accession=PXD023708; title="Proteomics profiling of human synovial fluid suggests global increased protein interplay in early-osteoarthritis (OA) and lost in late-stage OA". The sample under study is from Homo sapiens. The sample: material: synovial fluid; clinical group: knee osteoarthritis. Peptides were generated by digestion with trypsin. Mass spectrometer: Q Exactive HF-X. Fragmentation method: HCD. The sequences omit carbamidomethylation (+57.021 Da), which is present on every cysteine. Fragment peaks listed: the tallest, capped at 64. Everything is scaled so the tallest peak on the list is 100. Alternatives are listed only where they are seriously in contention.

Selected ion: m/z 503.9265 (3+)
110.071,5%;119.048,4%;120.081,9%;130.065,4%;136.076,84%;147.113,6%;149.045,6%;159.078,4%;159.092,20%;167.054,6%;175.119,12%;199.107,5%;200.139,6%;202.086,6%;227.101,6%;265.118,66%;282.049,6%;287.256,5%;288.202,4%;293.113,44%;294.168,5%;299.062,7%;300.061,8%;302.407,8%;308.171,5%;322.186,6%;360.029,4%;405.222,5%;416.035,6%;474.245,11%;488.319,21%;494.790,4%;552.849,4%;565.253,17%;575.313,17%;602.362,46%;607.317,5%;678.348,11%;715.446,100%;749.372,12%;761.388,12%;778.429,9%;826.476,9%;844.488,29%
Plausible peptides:
#1 HGLPCLAWASAQAK | high
Formula: C67H104N20O18S
Mass error: +1.2 ppm
Share of listed intensity explained: 17%
Cleavages seen: 7 of 13
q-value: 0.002
From protein: Prothrombin (F2, P00734)
Location: 230-243
Species: Homo sapiens
Precursor neutral mass: 1508.758 Da
Annotation:
110.071 immonium H
147.113 y1
159.092 immonium W
200.139 y2-H2O
308.171 b3
405.222 b4
565.253 b5
575.313 y6
678.348 b6
749.372 b7
761.388 y7